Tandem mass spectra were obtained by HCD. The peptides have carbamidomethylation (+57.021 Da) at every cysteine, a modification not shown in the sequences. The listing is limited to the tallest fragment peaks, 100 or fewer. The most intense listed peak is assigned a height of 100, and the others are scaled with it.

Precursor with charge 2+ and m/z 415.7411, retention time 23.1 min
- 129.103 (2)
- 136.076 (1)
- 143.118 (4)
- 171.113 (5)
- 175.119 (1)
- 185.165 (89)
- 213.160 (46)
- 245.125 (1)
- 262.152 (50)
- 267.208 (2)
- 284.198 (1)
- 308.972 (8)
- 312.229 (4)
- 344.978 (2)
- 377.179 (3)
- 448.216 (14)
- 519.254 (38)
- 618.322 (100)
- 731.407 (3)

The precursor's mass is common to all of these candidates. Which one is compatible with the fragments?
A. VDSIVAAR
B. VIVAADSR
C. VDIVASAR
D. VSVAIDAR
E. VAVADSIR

The answer is VIVAADSR, option B.

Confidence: firm
Ion assignments: int. VA-28 (143.118) | int. VA (171.113) | y1 (175.119) | a2 (185.165) | b2 (213.160) | y2-17 (245.125) | y2 (262.152) | int. IVA (284.198) | b3 (312.229) | y3 (377.179) | y4 (448.216) | y5 (519.254) | y6 (618.322) | y7 (731.407)